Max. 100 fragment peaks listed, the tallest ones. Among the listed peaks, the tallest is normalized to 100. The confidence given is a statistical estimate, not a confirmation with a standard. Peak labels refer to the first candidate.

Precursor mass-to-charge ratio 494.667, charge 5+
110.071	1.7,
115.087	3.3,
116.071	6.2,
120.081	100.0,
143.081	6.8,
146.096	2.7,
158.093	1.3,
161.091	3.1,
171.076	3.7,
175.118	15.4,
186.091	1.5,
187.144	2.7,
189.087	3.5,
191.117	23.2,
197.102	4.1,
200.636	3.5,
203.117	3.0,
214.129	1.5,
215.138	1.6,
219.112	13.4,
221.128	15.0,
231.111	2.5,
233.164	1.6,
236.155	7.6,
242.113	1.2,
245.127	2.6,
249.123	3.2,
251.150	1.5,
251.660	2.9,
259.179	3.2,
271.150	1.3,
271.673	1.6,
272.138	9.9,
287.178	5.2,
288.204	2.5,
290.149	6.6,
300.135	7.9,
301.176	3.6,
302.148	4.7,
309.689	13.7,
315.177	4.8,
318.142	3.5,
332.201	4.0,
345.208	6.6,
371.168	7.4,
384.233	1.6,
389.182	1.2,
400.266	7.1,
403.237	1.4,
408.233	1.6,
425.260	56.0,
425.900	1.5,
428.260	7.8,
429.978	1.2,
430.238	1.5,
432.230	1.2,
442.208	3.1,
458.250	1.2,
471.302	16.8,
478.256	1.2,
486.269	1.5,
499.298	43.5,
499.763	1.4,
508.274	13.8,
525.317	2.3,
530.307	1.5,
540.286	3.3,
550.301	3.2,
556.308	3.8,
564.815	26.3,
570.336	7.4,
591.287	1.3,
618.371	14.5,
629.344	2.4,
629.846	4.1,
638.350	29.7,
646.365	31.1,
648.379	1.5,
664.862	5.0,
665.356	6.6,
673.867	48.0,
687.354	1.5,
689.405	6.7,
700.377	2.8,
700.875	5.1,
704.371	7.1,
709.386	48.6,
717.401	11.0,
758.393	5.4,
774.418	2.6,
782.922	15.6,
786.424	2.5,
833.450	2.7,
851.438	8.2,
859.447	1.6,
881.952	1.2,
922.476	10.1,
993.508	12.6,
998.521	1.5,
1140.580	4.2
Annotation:
- y1, 175.118
- y2, 288.204
- y3, 425.260
- y4, 540.286
- y5, 687.354
- y6, 758.393
- y8²⁺, 508.274
- y9²⁺, 564.815
- y10²⁺, 638.350
- y10³⁺, 425.900
- y11²⁺, 673.867
- y12²⁺, 709.386
- y13²⁺, 782.922
- y14²⁺, 833.450
- b2, 214.129
- b3, 315.177
- b3²⁺, 158.093
- b4, 428.260
- b5, 499.298
- b6, 646.365
- b7, 717.401
- y3-NH3, 408.233
- y8-NH3, 998.521
- y8-NH3²⁺, 499.763
- y9-NH3²⁺, 556.308
- y11-H2O²⁺, 664.862
- y11-NH3²⁺, 665.356
- y12-NH3²⁺, 700.875
- b2-NH3, 197.102
- b6-NH3, 629.344
- b7-NH3, 700.377
- b8-H2O, 786.424
- a4, 400.266
- a5, 471.302
- a6, 618.371
- a7, 689.405
- internal AA-CO, 115.087
- internal AA, 143.081
- internal ST-CO, 161.091
- internal ST-H2O, 171.076
- internal TI-CO, 187.144
- internal ST, 189.087
- internal AF-CO, 191.117
- internal TI, 215.138
- internal AF, 219.112
- internal TF-CO, 221.128
- internal TF-H2O, 231.111
- internal TF, 249.123
- internal HI, 251.150
- internal AFA, 290.149
- imm H, 110.071
- imm F, 120.081
Leading candidate: GRTIAFASTFAAFLTRAFDHIR, probability 0.99
Formula: C114H173N33O29; Monoisotopic mass: 2468.3077 Da; Explained intensity: 77%; Cleavages seen: 19 of 21; Taxon: Homo sapiens; Observed mass: 2468.299 Da

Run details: This sample is of Homo sapiens origin. Digestion protease: trypsin. Fragmentation = HCD.